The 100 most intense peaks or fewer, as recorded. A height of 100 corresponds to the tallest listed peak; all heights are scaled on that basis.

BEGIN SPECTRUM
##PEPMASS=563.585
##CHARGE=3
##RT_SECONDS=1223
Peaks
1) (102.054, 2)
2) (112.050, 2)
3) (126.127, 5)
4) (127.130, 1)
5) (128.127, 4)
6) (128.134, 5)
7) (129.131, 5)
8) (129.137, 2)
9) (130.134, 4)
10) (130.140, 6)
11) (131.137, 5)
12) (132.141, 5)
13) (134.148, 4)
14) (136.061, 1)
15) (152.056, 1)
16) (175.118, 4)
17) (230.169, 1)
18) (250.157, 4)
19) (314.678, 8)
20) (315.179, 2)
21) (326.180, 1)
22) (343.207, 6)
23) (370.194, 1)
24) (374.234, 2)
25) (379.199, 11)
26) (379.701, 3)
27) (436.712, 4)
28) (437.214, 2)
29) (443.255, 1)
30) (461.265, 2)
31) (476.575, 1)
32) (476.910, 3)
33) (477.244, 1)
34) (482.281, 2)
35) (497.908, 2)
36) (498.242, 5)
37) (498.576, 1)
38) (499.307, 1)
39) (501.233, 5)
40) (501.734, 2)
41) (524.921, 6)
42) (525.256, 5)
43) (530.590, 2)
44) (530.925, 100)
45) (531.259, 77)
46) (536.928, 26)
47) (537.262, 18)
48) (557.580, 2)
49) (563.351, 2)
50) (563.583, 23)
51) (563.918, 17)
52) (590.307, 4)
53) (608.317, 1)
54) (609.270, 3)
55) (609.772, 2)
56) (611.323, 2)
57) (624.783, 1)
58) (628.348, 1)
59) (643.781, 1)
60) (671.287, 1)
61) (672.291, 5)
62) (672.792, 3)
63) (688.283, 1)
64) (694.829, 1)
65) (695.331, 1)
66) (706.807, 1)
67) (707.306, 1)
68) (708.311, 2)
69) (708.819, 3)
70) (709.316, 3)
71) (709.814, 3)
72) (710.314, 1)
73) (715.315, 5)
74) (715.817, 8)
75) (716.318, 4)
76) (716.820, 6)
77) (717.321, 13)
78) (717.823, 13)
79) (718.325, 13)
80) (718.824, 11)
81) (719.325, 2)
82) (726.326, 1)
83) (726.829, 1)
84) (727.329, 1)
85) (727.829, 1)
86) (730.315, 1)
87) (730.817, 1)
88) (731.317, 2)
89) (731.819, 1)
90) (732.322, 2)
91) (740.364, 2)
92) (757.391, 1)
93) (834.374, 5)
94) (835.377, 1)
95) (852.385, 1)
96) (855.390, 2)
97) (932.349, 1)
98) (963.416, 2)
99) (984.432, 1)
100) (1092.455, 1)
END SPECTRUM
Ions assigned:
  102.054 Imm-E
  126.127 reporter
  127.130 reporter
  128.127 reporter
  128.134 reporter
  129.131 reporter
  129.137 reporter
  130.134 reporter
  130.140 reporter
  131.137 reporter
  132.141 reporter
  134.148 reporter
  175.118 y1
  250.157 y4 2+
  314.678 y5 2+
  315.179 y5 2+ isotope
  326.180 y3-NH3
  343.207 y3
  370.194 y6-H2O 2+
  379.199 y6 2+
  379.701 y6 2+ isotope
  436.712 y7 2+
  437.214 y7 2+ isotope
  461.265 b2-H3PO4
  482.281 y4-NH3
  499.307 y4
  501.233 y8 2+
  501.734 y8 2+ isotope
  530.925 precursor-H3PO4 3+
  531.259 precursor-H3PO4 3+ isotope
  557.580 precursor-H2O 3+
  563.583 precursor 3+
  563.918 precursor 3+ isotope
  590.307 b3-H3PO4
  609.270 y10 2+
  609.772 y10 2+ isotope
  611.323 y5-NH3
  624.783 b8-H3PO4 2+
  628.348 y5
  688.283 b3
  740.364 y6-NH3
  757.391 y6
  834.374 b5-H3PO4
  835.377 b5-H3PO4 isotope
  855.390 y7-NH3
  932.349 b5
  963.416 b6-H3PO4
  984.432 y8-NH3
  1092.455 b7-H3PO4
Peptide: [+304.2071]-S[+79.9663]SEEDEERPAR
Confidence: probable
Theoretical neutral mass: 1687.7375 Da
Matched intensity: 64%
Bonds covered: 8 of 10
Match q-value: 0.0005
Measured neutral mass: 1687.733 Da
Order not shown by the fragments: S2-E3, P9-A10

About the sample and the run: Sample conditions: fraction: 1. The peptides result from digestion with trypsin. Fragmentation by HCD.